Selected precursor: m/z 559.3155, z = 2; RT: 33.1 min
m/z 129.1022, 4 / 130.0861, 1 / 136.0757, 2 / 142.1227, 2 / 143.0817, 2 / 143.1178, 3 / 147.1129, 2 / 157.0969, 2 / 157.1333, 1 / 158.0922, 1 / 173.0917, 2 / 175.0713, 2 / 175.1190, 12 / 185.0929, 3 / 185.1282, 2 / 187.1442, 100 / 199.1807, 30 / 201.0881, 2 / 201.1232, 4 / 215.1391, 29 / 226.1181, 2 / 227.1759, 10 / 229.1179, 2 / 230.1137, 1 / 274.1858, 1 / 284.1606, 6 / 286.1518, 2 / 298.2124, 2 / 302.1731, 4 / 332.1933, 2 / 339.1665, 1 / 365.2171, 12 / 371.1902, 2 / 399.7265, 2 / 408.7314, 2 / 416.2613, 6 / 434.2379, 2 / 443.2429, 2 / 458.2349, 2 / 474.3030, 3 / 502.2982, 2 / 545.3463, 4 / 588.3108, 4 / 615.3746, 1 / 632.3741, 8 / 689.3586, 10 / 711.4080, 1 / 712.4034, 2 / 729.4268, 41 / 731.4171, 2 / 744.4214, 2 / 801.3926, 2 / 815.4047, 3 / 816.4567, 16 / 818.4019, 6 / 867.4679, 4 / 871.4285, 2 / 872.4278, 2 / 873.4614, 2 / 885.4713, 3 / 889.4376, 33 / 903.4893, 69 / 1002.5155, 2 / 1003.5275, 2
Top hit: TLSSPSATVVR
Est. probability: 0.99
Competing matches: none
Mods: none; Chemical formula: C47H84N14O17; Monoisotopic mass: 1116.6139 Da; Precursor error: +2.3 ppm; Share of listed intensity explained: 67%; Bonds covered: 8 of 10; From protein: Potassium/sodium eff (cta3, A0ABP0D8A0); Location: 117-127
Annotation: 157.0969 [SP-CO internal], 158.0922 [y1-NH3], 173.0917 [AT internal], 175.0713 [SS internal], 175.1190 [y1], 185.0929 [SP internal], 187.1442 [a2], 201.1232 [LS internal], 215.1391 [b2], 274.1858 [y2], 284.1606 [b3-H2O], 302.1731 [b3], 365.2171 [y7^2], 371.1902 [b4-H2O], 399.7265 [y8-H2O^2], 408.7314 [y8^2], 443.2429 [y9-H2O^2], 474.3030 [y4], 545.3463 [y5], 632.3741 [y6], 711.4080 [y7-H2O], 712.4034 [y7-NH3], 729.4268 [y7], 816.4567 [y8], 885.4713 [y9-H2O], 903.4893 [y9]

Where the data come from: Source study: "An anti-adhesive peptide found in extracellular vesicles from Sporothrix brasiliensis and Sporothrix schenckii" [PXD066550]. The sample was sourced from Sporothrix sp. Peptides were produced with trypsin as the protease. Fragment spectra were generated by HCD and measured on Orbitrap Exploris 480.